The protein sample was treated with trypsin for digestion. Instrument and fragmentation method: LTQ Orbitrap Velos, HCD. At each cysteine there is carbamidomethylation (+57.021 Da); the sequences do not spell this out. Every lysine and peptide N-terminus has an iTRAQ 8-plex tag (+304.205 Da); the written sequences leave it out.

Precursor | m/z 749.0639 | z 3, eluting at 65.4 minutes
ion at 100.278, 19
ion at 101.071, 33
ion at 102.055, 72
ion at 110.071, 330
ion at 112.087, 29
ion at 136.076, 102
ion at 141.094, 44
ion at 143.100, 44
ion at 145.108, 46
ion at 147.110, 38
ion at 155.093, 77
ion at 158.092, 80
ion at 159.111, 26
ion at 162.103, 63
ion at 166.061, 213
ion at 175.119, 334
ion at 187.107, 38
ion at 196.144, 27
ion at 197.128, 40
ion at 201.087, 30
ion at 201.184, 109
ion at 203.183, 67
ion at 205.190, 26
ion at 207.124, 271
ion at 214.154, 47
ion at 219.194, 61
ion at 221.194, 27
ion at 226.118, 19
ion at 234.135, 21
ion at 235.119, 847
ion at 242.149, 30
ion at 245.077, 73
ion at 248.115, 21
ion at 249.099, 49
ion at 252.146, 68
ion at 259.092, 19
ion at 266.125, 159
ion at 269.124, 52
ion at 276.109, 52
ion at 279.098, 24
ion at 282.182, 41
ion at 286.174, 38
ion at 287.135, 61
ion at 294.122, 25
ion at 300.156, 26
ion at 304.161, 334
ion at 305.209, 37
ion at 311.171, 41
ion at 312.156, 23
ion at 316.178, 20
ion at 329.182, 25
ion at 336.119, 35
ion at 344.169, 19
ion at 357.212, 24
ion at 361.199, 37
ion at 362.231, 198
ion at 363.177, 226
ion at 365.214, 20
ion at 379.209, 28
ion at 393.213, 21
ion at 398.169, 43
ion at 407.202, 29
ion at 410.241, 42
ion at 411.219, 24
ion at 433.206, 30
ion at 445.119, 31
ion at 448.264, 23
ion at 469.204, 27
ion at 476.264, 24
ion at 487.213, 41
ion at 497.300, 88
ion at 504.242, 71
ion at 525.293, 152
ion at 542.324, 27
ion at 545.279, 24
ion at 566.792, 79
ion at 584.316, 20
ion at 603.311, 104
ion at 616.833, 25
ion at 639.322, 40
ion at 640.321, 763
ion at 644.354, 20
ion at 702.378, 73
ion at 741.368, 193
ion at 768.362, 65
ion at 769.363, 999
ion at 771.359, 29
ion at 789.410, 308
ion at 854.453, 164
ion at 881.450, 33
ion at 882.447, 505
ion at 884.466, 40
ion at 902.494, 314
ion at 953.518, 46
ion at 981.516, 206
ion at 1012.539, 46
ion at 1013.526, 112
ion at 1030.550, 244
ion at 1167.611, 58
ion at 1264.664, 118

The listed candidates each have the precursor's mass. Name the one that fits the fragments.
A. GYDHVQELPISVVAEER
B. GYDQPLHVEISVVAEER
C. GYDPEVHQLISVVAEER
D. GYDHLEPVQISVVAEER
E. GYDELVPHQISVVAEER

GYDELVPHQISVVAEER, option E.

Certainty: 99%
Interpreted peaks: 769.363 b4+, 235.119 int(PH), 640.321 b3+, 882.447 b5+, 304.161 y2+, 175.119 y1+, 110.071 immonium H, 902.494 y8+, 789.410 y7+, 207.124 int(PH-CO), 1030.550 y9+, 363.177 int(PHQ), 981.516 b6+, 362.231 b1+, 741.368 a4+, 854.453 a5+, 266.125 int(HQ), 525.293 b2+, 1264.664 y11+, 1013.526 y9-NH3+, 603.311 y5+, 136.076 immonium Y, 497.300 a2+, 158.092 y1-NH3+, 702.378 y6+, 245.077 int(DE), 102.055 immonium E, 504.242 y4+, 287.135 y2-NH3+, 1167.611 y10+, 214.154 int(QI-CO), 953.518 a6+, 1012.539 y9-H2O+, 487.213 y4-NH3+, 311.171 int(QIS-H2O), 197.128 int(VP), 286.174 int(SVV), 187.107 int(SV), 305.209 tag ion, 101.071 immonium Q, 201.087 int(AE), 242.149 int(QI), 433.206 y3+, 112.087 immonium R-NH3, 379.209 int(HQI), 159.111 int(SV-CO), 300.156 int(VAE), 329.182 int(QIS), 476.264 int(PHQI), 279.098 int(YD), 357.212 int(SVVA), 584.316 y10++, 259.092 int(EE)